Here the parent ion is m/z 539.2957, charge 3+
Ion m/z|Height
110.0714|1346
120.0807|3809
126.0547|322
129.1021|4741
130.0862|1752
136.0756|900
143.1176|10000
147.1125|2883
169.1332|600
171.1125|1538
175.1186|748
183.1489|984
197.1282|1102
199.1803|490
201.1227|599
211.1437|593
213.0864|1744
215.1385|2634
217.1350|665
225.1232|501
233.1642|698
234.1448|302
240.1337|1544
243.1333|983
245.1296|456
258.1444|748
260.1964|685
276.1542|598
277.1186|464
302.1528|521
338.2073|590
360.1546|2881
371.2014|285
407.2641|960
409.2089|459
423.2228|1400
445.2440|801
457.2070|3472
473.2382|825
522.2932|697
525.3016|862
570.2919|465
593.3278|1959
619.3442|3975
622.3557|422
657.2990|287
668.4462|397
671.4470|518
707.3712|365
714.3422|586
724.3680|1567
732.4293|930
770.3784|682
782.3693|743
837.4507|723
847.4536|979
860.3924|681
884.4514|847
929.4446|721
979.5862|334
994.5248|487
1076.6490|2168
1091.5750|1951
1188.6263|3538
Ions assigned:
143.1176: a2
129.1021: y1-18
619.3442: y5
120.0807: imm(F)
1188.6263: y10
457.2070: int. PPFD
147.1125: y1
360.1546: int. PFD
215.1385: int. IE-28
1091.5750: y9
130.0862: y1-17
213.0864: int. PD
240.1337: int. EK-18
171.1125: b2
183.1489: int. LP-28
243.1333: int. IE
847.4536: y7
407.2641: y3
732.4293: y6
525.3016: b5
884.4514: b8
473.2382: int. PFDL
258.1444: int. EK
522.2932: y4
260.1964: y2
217.1350: int. PF-28
211.1437: int. LP
225.1232: int. IE-18
994.5248: y8
570.2919: int. PPFDL
245.1296: int. PF
622.3557: b6
Top candidate: GIEKPPFDLPDFIK, probability 0.99
Modifications: none | Molecular formula: C78H118N16O21 | Matched intensity: 71% | Cleavages seen: 11 of 13 | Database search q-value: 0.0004 | Neutral mass: 1614.865 Da | Residues whose order the peaks leave open: G1-I2, E3-K4

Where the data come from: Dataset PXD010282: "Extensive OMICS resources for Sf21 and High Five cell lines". Organisms in this study: Spodoptera frugiperda and Trichoplusia ni. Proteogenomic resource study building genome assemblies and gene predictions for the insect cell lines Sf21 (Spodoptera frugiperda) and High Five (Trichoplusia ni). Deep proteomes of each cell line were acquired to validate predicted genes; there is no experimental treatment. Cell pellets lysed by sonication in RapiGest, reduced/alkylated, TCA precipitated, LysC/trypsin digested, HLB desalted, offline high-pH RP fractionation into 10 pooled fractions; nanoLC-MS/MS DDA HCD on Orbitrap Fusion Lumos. Conditions of this sample: strain: Sf21; material: cells; extract: tryptic peptides, high pH reversed-phase prefractionated; method: MaxQuant Andromeda peak list, HCD FTMS. The peptides come from proteins digested with trypsin. The software merged each recognised isotope cluster into one peak at charge 1.